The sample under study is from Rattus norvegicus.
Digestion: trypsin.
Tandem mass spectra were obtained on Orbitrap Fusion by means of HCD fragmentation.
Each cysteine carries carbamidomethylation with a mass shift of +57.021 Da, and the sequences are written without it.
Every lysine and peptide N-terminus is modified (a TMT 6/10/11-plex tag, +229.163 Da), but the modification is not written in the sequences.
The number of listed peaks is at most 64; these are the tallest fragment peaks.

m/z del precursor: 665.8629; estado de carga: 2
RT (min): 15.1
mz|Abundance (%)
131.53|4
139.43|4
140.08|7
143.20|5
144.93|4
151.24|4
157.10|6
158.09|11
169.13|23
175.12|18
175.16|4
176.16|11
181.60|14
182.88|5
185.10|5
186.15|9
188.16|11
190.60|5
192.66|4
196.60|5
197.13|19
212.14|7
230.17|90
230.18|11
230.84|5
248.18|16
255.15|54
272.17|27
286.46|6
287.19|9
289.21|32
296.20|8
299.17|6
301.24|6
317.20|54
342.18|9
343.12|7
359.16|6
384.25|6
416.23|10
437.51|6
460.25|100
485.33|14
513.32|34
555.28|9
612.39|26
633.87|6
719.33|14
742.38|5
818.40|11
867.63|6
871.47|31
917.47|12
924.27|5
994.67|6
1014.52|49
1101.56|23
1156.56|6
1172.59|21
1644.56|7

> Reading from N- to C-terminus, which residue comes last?
Arginine (R).

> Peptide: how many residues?
Its length is 11 residues.

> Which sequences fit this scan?
SPVVSGDTSPR 99%

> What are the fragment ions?
460.25 -> y4 | 230.17 -> whole tag | 255.15 -> y2-NH3 | 317.20 -> b1 | 1014.52 -> y10 | 513.32 -> b3 | 289.21 -> a1 | 871.47 -> b7 | 272.17 -> y2 | 612.39 -> b4 | 169.13 -> PV-CO internal | 197.13 -> PV internal | 175.12 -> y1 | 719.33 -> y7 | 485.33 -> a3 | 917.47 -> y9 | 158.09 -> y1-NH3 | 818.40 -> y8 | 342.18 -> y3-NH3 | 555.28 -> PVVSGD internal | 296.20 -> PVV internal | 359.16 -> VSGD internal

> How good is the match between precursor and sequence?
The calculated value is m/z 665.8618, and the resulting error is +1.6 ppm.

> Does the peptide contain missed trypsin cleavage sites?
None.

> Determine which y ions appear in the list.
y1, y2, y4, y7, y8, y9 and y10.

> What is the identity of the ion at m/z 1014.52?
The peak at m/z 1014.52 belongs to y10, i.e. the last 10 residues (PVVSGDTSPR), charge 1+.